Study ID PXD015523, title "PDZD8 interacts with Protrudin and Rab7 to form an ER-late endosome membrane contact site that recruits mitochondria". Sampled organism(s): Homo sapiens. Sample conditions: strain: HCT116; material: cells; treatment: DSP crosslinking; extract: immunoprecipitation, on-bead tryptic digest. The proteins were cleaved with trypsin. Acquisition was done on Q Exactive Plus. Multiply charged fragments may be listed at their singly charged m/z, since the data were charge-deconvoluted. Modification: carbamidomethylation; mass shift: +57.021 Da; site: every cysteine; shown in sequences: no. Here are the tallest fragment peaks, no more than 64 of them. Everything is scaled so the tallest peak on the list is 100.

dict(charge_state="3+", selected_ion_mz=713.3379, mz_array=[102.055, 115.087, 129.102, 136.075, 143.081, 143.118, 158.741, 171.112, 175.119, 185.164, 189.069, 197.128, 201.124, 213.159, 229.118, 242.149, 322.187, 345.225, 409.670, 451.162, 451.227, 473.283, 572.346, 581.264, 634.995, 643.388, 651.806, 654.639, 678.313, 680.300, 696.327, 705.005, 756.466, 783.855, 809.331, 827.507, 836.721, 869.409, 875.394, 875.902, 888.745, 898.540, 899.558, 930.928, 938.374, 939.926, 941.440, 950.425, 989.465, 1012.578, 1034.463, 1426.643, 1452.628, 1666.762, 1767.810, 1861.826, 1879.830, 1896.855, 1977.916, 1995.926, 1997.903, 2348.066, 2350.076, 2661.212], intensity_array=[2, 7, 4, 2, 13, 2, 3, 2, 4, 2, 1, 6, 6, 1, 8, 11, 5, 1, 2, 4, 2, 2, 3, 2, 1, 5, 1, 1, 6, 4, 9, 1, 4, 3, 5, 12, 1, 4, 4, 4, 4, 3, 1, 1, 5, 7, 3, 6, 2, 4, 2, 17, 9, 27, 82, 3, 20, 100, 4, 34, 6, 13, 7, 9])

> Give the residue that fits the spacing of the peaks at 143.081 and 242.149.
The gap is 99.068, which matches valine (V), residue mass 99.068.

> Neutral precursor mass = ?
Applying (m/z − 1.00728) × 3 yields 2136.992 Da.

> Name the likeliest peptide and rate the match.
{"AAVETTLRETQEENDEFR": "99%"}

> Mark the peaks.
y15	1896.855
y14	1767.810
y16	1995.926
y13	1666.762
y15-NH3	1879.830
b2	143.081
b3	242.149
y11	1452.628
int. VE	229.118
y15-H2O++	939.926
a2	115.087
int. VE-CO	201.124
y7	938.374
y6	809.331
y2	322.187
y5	680.300
y14-NH3++	875.902
y16-H2O	1977.916
y1	175.119
y14-H2O++	875.394
y3	451.227
int. AV-CO	143.118
int. AV	171.112
imm(E)	102.055
y16-H2O++	989.465

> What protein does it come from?
Cingulin (CGN, Q9P2M7), residues 719 to 736.

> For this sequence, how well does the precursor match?
The m/z should be 713.3381 in theory, so the error is -0.2 ppm.